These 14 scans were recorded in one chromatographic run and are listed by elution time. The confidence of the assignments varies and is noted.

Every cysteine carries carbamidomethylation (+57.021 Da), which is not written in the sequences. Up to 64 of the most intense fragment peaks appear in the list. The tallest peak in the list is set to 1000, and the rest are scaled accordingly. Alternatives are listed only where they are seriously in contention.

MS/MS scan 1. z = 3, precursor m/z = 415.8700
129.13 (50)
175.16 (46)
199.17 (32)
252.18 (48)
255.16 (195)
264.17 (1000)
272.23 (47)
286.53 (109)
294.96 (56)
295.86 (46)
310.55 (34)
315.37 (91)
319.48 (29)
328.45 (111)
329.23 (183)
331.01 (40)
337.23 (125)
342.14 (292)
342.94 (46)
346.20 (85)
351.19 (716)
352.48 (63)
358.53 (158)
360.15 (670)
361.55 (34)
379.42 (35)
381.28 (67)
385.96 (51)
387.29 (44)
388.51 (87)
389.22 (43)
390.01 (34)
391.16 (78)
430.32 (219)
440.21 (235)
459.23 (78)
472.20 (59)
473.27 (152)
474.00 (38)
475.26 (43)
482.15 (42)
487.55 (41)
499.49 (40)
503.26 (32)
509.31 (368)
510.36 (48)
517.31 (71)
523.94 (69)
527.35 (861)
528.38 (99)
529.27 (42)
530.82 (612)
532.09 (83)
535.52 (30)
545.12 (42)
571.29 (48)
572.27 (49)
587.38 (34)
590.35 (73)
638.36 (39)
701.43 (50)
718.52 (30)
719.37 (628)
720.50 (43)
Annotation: 272.23 -> y2 | 329.23 -> y3 | 430.32 -> y4 | 527.35 -> y5 | 503.26 -> b6 | 252.18 -> b6^2 | 590.35 -> b7 | 719.37 -> b8 | 360.15 -> b8^2 | 459.23 -> b10^2 | 255.16 -> y2-NH3 | 509.31 -> y5-H2O | 572.27 -> b7-H2O | 351.19 -> b8-H2O^2 | 264.17 -> a3 | 528.38 -> y5 13C | 720.50 -> b8 13C
Best candidate: GPHGGPSQ(deam)PTGPR
How sure: confident
Next best: -
Calculated monoisotopic mass: 1244.5898 Da | Mass error: -1.3 ppm | Cleavages seen: 6 of 12

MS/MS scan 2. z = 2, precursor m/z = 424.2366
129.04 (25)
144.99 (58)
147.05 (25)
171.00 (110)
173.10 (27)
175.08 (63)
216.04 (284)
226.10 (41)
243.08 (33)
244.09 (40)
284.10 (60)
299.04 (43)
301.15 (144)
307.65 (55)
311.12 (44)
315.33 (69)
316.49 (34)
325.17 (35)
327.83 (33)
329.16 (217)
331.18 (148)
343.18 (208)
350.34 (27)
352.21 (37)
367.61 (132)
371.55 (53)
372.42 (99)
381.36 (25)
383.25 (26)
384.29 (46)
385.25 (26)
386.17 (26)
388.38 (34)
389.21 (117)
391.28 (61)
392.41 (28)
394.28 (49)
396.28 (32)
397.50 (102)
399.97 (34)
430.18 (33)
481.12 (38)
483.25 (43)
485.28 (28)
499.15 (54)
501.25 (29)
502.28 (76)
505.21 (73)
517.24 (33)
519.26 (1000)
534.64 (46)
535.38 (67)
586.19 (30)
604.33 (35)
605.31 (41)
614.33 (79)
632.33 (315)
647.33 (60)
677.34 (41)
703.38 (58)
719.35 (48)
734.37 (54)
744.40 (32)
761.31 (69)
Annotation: 147.05 -> y1 | 216.04 -> y2 | 329.16 -> y3 | 430.18 -> y4 | 517.24 -> y5 | 244.09 -> b2 | 331.18 -> b3 | 519.26 -> b5 | 632.33 -> b6 | 226.10 -> b2-H2O | 501.25 -> b5-H2O | 502.28 -> b5-NH3 | 614.33 -> b6-H2O
Best candidate: RSSSTIS(-h2o)K
How sure: probable
Next best: -
Calculated monoisotopic mass: 846.4559 Da | Mass error: +3.2 ppm | Cleavages seen: 6 of 7

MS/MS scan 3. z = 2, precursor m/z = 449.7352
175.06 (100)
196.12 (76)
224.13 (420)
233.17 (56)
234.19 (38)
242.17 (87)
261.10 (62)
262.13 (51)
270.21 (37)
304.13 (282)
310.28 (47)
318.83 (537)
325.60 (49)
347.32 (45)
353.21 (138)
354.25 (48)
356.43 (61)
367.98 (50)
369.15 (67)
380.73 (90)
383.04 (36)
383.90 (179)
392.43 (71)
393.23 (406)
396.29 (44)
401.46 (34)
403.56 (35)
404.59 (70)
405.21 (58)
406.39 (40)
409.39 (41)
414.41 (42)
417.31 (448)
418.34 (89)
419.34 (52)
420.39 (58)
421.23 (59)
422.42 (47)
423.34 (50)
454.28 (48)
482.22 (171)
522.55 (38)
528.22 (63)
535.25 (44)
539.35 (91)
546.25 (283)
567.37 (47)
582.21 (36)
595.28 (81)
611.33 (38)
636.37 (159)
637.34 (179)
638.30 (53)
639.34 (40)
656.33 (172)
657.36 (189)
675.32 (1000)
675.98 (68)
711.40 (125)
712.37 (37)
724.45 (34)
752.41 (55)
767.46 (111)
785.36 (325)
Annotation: 175.06 -> y1 | 304.13 -> y2 | 417.31 -> y3 | 546.25 -> y4 | 657.36 -> y5 | 785.36 -> y6 | 393.23 -> y6^2 | 242.17 -> b2 | 353.21 -> b3 | 482.22 -> b4 | 595.28 -> b5 | 724.45 -> b6 | 528.22 -> y4-H2O | 224.13 -> b2-H2O | 354.25 -> b3 13C | 418.34 -> y3 13C
Best candidate: LQE(-h2o)ELER
How sure: possible
Next best: -

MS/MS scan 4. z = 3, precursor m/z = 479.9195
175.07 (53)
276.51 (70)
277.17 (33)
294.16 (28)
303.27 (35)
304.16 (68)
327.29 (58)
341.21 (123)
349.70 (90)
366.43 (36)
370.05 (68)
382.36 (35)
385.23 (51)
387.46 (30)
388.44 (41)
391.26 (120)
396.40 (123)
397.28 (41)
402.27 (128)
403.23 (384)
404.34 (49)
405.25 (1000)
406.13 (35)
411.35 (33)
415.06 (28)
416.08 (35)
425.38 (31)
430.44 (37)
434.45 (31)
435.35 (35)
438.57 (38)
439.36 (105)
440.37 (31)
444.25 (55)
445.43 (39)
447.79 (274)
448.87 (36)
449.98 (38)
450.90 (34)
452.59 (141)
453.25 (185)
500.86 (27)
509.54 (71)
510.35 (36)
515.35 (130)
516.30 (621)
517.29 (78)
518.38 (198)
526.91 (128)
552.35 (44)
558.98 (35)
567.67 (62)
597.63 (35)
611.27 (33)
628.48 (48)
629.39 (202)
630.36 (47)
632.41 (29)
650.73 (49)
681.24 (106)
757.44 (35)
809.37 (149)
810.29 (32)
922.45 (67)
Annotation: 175.07 -> y1 | 304.16 -> y2 | 403.23 -> y3 | 516.30 -> y4 | 629.39 -> y5 | 757.44 -> y6 | 294.16 -> b2 | 552.35 -> b4 | 681.24 -> b5 | 341.21 -> b5^2 | 809.37 -> b6 | 922.45 -> b7 | 518.38 -> b8^2 | 632.41 -> b10^2 | 385.23 -> y3-H2O | 396.40 -> b6-H2O^2 | 405.25 -> b6^2 or b3-H2O | 404.34 -> y3 13C | 517.29 -> y4 13C | 630.36 -> y5 13C | 810.29 -> b6 13C
Best candidate: HREEEQLLVQ(deam)R
How sure: confident
Next best: -
Calculated monoisotopic mass: 1436.7372 Da | Mass error: -0.4 ppm | Cleavages seen: 8 of 10

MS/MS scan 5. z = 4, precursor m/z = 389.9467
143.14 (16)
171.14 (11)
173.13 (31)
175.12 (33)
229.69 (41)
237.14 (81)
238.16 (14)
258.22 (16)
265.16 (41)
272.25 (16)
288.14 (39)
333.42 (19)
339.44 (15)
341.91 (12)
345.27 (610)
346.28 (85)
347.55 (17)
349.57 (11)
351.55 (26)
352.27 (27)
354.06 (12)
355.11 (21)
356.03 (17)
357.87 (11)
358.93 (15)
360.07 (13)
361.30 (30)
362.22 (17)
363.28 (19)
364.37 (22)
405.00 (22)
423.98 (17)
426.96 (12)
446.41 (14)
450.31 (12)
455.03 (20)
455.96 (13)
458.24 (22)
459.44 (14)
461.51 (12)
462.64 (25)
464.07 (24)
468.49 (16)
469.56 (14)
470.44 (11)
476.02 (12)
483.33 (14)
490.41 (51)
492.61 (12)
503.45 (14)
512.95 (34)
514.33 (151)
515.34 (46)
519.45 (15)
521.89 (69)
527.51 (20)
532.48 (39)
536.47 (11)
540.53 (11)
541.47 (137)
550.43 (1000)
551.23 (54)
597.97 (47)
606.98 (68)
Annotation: 288.14 -> y2 | 345.27 -> y3 | 458.24 -> y4 | 521.89 -> b10^2 | 550.43 -> b11^2 | 606.98 -> b12^2 | 541.47 -> b11-H2O^2
Best candidate: DSKDHTVSGN(deam)GLGIR
How sure: probable
Next best: -
Calculated monoisotopic mass: 1555.7590 Da | Mass error: -0.9 ppm | Cleavages seen: 4 of 14

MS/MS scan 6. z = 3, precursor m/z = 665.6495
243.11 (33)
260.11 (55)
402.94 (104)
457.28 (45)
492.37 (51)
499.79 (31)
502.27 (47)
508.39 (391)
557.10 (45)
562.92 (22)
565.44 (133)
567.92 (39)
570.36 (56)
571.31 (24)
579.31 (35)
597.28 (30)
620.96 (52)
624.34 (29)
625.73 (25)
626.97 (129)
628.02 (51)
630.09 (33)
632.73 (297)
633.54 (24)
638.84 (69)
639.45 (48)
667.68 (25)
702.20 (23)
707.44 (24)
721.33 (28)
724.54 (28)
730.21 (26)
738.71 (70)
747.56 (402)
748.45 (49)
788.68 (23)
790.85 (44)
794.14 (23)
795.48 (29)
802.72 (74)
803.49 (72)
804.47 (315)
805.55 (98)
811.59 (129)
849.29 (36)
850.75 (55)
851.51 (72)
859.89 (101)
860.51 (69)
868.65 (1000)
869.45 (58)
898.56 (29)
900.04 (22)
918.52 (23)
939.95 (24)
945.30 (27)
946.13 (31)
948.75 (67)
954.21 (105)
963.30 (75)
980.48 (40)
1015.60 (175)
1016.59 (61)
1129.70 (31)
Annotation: 457.28 -> y4 | 570.36 -> y5 | 707.44 -> y6 | 804.47 -> y7 | 402.94 -> y7^2 | 918.52 -> y8 | 1015.60 -> y9 | 508.39 -> y9^2 | 1129.70 -> y10 | 565.44 -> y10^2 | 638.84 -> y11^2 | 747.56 -> y13^2 | 868.65 -> y15^2 | 632.73 -> y16^3 | 260.11 -> b2 | 502.27 -> b4 | 980.48 -> b8 | 702.20 -> b6-NH3 | 849.29 -> b7-NH3 | 626.97 -> y16-H2O^3 or y16-NH3^3 | 811.59 -> y14^2 or b14^2 | 859.89 -> y15-NH3^2 or y15-H2O^2 | 571.31 -> y5 13C | 805.55 -> y7 13C | 1016.59 -> y9 13C
Best candidate: VCNQCGFNPNPHLT(-h2o)QVK
How sure: probable
Next best: -
Calculated monoisotopic mass: 1993.9251 Da | Mass error: +0.8 ppm | Cleavages seen: 11 of 16

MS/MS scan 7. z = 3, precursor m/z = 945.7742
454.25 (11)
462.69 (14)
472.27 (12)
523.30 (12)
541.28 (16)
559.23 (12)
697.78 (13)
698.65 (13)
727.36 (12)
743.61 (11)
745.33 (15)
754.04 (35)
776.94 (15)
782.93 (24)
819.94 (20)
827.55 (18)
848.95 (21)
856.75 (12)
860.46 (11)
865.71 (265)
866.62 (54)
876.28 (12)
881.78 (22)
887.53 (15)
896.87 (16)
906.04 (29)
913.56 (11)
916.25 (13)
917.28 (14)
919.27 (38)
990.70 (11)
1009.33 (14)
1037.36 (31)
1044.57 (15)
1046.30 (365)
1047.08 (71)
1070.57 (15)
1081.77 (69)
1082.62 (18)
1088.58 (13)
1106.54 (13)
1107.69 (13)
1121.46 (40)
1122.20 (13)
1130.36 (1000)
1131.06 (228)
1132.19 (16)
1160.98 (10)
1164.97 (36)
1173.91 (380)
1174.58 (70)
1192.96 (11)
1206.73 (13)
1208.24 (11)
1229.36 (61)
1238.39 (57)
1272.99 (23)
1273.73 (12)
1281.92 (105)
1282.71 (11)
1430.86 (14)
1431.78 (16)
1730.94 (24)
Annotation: 1730.94 -> y15 | 865.71 -> y15^2 | 1046.30 -> y18^2 | 1130.36 -> y20^2 | 754.04 -> y20^3 | 1173.91 -> y21^2 | 1238.39 -> y22^2 | 1281.92 -> y23^2 | 1121.46 -> y20-H2O^2 | 1164.97 -> y21-H2O^2
Best candidate: SSVSQSPAPTYPSDSHYTSLEQN(deam)VPR
How sure: likely
Next best: SSVSQSPAPTYPSDSHYTSLEQ(deam)NVPR - unlikely; SSVSQ(deam)SPAPTYPSDSHYTSLEQNVPR - unlikely
Positional isomers that this scan does not fully resolve.

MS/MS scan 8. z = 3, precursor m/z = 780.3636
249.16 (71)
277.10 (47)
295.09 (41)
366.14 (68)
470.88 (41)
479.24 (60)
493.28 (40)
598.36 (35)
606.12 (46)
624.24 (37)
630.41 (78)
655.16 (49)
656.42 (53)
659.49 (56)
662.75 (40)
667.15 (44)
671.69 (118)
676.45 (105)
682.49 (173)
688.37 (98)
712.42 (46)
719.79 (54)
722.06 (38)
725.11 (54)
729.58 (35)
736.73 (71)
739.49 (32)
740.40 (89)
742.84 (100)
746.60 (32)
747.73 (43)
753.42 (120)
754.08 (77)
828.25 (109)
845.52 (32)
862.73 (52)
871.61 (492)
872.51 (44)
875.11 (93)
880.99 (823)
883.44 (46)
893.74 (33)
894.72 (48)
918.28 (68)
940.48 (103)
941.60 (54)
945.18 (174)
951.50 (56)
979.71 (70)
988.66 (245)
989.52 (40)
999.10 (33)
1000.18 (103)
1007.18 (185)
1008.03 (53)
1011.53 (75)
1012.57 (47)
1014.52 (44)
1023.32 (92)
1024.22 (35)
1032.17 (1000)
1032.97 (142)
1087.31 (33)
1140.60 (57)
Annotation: -
Best candidate: unassigned

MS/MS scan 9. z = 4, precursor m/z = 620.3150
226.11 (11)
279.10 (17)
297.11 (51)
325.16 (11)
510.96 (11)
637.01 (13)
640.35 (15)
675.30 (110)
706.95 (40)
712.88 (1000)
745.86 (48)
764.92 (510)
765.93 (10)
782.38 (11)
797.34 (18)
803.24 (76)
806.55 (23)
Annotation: 675.30 -> y16^3 | 712.88 -> y17^3 | 745.86 -> y18^3 | 764.92 -> y19^3 | 803.24 -> y20^3
Best candidate: AN(deam)GVLNTEDREEEIKQIEVYK
How sure: possible
Next best: ANGVLN(deam)TEDREEEIKQIEVYK - unlikely
Positional isomers that this scan does not fully resolve.

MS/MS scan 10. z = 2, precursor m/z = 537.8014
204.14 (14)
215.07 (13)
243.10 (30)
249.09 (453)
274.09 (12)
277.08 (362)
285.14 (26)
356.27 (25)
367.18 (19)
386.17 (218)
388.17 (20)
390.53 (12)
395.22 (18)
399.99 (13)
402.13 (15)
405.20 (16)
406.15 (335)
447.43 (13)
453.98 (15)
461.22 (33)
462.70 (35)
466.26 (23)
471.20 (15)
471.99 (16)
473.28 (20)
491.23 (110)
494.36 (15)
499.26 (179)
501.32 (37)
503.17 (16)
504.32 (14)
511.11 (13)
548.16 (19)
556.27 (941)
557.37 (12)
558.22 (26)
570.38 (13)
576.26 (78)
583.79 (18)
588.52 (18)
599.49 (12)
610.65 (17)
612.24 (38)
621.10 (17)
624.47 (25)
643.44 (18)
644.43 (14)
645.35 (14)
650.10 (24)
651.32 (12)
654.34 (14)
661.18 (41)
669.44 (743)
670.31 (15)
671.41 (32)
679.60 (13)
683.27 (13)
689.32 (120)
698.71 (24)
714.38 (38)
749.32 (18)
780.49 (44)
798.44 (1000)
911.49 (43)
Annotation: 386.17 -> y3 | 499.26 -> y4 | 556.27 -> y5 | 669.44 -> y6 | 798.44 -> y7 | 911.49 -> y8 | 277.08 -> b2 | 406.15 -> b3 | 576.26 -> b5 | 689.32 -> b6 | 285.14 -> y2-H2O | 780.49 -> y7-H2O | 388.17 -> b3-H2O | 501.32 -> b4-H2O | 558.22 -> b5-H2O | 671.41 -> b6-H2O | 249.09 -> a2 | 491.23 -> a4 | 557.37 -> y5 13C | 670.31 -> y6 13C
Best candidate: YLELGIT(-h2o)QR
How sure: likely
Next best: -

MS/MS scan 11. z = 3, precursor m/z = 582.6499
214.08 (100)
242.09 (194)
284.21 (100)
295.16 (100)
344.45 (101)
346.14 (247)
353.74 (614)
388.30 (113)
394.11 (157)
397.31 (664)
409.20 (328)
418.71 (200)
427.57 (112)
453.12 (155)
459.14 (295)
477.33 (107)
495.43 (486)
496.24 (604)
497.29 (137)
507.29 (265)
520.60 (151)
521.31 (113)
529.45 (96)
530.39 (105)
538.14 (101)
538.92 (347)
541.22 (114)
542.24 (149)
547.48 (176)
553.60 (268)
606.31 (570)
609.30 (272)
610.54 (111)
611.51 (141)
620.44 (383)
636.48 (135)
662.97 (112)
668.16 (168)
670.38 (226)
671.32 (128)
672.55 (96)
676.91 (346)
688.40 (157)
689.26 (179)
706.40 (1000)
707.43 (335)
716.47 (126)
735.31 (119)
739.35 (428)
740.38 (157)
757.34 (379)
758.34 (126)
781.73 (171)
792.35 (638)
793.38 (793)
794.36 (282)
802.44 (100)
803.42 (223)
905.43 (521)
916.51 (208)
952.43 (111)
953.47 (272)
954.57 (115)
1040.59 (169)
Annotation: 409.20 -> y3 | 496.24 -> y4 | 609.30 -> y5 | 706.40 -> y6 | 793.38 -> y7 | 397.31 -> y7^2 | 495.43 -> y9^2 | 538.92 -> y10^2 | 620.44 -> y11^2 | 676.91 -> y12^2 | 295.16 -> b3 | 394.11 -> b4 | 507.29 -> b5 | 670.38 -> b6 | 757.34 -> b7 | 953.47 -> b9 | 477.33 -> b9^2 | 1040.59 -> b10 | 688.40 -> y6-H2O | 739.35 -> b7-H2O | 418.71 -> b8-H2O^2 | 497.29 -> y4 13C | 671.32 -> b6 13C | 707.43 -> y6 13C | 758.34 -> b7 13C | 794.36 -> y7 13C | 954.57 -> b9 13C
Best candidate: S(-h2o)PQVLYSPVSPLSPHR
How sure: possible
Next best: SPQVLYS(-h2o)PVSPLSPHR - unlikely
Positional isomers that this scan does not fully resolve.

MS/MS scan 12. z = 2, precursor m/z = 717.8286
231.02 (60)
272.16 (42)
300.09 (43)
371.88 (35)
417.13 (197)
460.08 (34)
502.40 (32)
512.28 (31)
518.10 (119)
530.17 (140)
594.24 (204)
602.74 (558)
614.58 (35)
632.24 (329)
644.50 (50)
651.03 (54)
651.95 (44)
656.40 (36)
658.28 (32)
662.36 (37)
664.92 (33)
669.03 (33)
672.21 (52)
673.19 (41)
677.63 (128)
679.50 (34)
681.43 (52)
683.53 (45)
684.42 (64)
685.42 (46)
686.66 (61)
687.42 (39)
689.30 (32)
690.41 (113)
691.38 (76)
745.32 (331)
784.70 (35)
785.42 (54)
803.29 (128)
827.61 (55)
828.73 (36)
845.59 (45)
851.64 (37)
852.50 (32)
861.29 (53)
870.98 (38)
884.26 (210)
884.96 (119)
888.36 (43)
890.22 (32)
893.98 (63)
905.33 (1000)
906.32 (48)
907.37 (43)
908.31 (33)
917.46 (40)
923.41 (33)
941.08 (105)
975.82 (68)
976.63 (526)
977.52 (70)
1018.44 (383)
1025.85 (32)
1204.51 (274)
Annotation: 518.10 -> y4 | 632.24 -> y5 | 745.32 -> y6 | 905.33 -> y7 | 1018.44 -> y8 | 1204.51 -> y9 | 602.74 -> y9^2 | 231.02 -> b2 | 417.13 -> b3 | 530.17 -> b4 | 690.41 -> b5 | 803.29 -> b6 | 917.46 -> b7 | 888.36 -> y7-NH3 | 512.28 -> b4-H2O | 672.21 -> b5-H2O | 785.42 -> b6-H2O | 594.24 -> y9-H2O^2 or y9-NH3^2 | 906.32 -> y7 13C
Best candidate: TEWLCLNCQT(-h2o)K
How sure: probable
Next best: -
Calculated monoisotopic mass: 1433.6432 Da | Mass error: -0.4 ppm | Cleavages seen: 6 of 10

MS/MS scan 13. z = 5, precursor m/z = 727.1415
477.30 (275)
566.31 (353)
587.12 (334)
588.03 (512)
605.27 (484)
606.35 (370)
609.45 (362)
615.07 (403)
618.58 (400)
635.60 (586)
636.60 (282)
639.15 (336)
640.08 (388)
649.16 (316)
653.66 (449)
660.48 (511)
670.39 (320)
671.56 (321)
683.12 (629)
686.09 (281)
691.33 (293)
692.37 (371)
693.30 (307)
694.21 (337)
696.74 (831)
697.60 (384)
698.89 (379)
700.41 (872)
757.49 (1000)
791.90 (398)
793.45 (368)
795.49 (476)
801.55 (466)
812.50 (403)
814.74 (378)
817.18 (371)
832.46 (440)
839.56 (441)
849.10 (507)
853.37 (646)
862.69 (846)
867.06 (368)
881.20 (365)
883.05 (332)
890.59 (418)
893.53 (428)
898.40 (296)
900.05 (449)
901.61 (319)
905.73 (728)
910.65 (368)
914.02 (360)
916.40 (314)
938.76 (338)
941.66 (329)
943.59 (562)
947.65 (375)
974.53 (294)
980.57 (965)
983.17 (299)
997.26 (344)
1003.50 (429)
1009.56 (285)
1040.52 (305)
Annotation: 853.37 -> y16^2 | 691.33 -> y6-H2O
Best candidate: GDVIDDWCRCDLSAFDASGLPNCSPLPQPVLR as its M+1 isotope
How sure: possible
Next best: -

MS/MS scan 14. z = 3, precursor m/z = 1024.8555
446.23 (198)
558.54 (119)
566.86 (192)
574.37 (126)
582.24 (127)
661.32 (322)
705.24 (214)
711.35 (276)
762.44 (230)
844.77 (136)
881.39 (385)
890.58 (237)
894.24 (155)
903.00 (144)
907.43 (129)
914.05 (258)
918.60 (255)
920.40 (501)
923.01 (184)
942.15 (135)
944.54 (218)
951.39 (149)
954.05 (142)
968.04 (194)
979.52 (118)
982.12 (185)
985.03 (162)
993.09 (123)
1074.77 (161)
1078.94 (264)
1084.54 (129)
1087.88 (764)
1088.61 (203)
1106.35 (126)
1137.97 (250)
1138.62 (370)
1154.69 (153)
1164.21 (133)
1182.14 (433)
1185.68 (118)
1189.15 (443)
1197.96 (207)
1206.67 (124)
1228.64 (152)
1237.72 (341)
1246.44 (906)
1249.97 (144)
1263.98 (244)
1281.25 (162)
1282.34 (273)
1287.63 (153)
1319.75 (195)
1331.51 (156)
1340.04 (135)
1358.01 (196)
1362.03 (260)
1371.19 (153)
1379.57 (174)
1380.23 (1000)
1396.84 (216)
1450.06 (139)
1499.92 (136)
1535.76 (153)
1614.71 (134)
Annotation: 446.23 -> y4 | 574.37 -> y5 | 661.32 -> y6 | 762.44 -> y7 | 890.58 -> y8 | 918.60 -> y17^2 | 1087.88 -> y21^2 | 1246.44 -> y24^2 | 1331.51 -> y26^2 | 582.24 -> b6 | 711.35 -> b7 | 1237.72 -> b13 | 1535.76 -> b17 | 1206.67 -> b24^2 | 1358.01 -> b27^2 | 1450.06 -> b29^2 | 1228.64 -> y11-NH3
Best candidate: (fo)-ASQPVAESTPAGLGAAVYEEILQTSQSIAR
How sure: probable
Next best: -
Calculated monoisotopic mass: 3071.5411 Da | Mass error: +1.2 ppm | Cleavages seen: 13 of 29

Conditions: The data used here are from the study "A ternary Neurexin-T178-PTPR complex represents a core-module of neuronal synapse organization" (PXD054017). The study's record names Mus musculus and Rattus norvegicus. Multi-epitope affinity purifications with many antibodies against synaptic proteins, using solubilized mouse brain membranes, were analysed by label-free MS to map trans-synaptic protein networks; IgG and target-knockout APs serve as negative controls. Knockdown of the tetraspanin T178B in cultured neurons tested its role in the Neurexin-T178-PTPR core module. Brain or neuron membrane fractions solubilized in CL-91, affinity-purified, run briefly on SDS-PAGE, lanes cut in two sections, in-gel trypsin digest; nanoLC C18, acetic acid/acetonitrile gradient, Orbitrap Elite (CID top10) or Q Exactive HF-X (HCD top25), positive mode. Experimental condition: material: brain membrane fraction; treatment: affinity purification with anti-NXPH1; method: Orbitrap Elite, CID top10. Digestion enzyme: trypsin. Fragmentation was done with CID. Fragments were measured at unit resolution, so match them within 0.5 m/z.